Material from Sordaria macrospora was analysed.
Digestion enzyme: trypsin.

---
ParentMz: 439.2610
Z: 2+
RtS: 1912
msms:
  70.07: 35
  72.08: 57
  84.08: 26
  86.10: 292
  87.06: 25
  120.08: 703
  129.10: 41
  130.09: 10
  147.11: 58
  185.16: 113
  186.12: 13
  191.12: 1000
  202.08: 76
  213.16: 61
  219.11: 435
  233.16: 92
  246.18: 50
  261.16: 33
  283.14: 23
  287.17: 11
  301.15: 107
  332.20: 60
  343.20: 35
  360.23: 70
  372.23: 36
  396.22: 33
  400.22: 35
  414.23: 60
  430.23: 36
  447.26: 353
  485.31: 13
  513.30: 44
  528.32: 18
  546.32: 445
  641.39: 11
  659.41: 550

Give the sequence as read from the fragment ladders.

With m/z 439.2610 and charge 2+, the precursor has a neutral mass of 876.507 Da.

y series, C-terminal end first, starting from the mass of water plus a proton (19.018):
y1 147.11: +128.09 = K
y2 246.18: +99.07 = V
y3 360.23: +114.05 = N
y4 447.26: +87.03 = S
y5 546.32: +99.06 = V
y6 659.41: +113.09 = L/I
Interval from the last y ion to the full peptide (MH+): 218.10 = a gap that fits A + F (order open)

Reading the b ions from the N-terminus, with a proton (1.007) as the start:
b2 219.11: +218.10 = a gap that fits A + F (order open)
b3 332.20: +113.09 = L/I

These steps get as far as [gap 218.10]LVSNVK, leaving the gaps open. Read L as L or I.

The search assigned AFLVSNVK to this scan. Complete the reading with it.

AF accounts for the 218.10 gap (calc. 218.106).
The peptide's calculated mass is 876.507 Da.

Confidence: high
Annotation: {"72.08": "imm(V)", "84.08": "imm(K-17)", "86.10": "imm(L/I)", "87.06": "imm(N)", "120.08": "imm(F)", "129.10": "y1-18", "130.09": "y1-17", "147.11": "y1", "185.16": "int(LV-28)", "191.12": "a2", "202.08": "int(SN)", "213.16": "int(LV)", "219.11": "b2", "233.16": "int(FL-28)", "246.18": "y2", "261.16": "int(FL)", "283.14": "int(VSN-18)", "301.15": "int(VSN)", "332.20": "b3", "343.20": "y3-17", "360.23": "y3", "400.22": "int(VSNV)", "414.23": "int(LVSN)", "430.23": "y4-17", "447.26": "y4", "528.32": "y5-18", "546.32": "y5", "641.39": "y6-18", "659.41": "y6"}